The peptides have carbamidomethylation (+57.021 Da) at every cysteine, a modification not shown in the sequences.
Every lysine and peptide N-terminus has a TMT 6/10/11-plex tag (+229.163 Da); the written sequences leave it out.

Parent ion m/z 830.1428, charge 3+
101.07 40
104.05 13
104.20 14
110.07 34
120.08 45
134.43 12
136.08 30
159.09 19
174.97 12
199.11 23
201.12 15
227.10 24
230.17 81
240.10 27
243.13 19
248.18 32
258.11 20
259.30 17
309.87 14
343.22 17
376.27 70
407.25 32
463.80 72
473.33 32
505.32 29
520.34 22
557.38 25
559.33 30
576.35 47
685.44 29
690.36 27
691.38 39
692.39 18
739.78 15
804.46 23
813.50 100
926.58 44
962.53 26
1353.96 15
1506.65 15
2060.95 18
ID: LTIQQLLEQMVSALDAEK
Match probability: 0.99
Modified residues: only the fixed ones
Molecular formula: C104[13C]8H192N24[15N]2O34S
Monoisotopic mass: 2487.4024 Da
Mass error: +1.7 ppm
Bonds covered: 10 of 17
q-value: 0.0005
From protein: Inter-alpha-trypsin inhibitor heavy chain H4 (ITIH4, Q3T052)
Location: 552-569
Protein's organism: Bos taurus
Precursor neutral mass: 2487.407 Da
Cleavage: one end was not made by the enzyme
Fragment annotation:
101.07 immonium Q
104.05 immonium M
230.17 intact tag
376.27 y1
505.32 y2
557.38 b3
559.33 y3-17
576.35 y3
685.44 b4
691.38 y4
804.46 y5
813.50 b5
926.58 b6
962.53 y7

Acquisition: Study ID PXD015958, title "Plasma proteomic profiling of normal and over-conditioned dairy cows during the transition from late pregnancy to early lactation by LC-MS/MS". The sample comes from Bos taurus. Recorded for this sample: strain: Holstein; material: blood plasma. Enzyme used for proteolysis: trypsin. The mass spectrometer used for acquisition was Q Exactive Plus.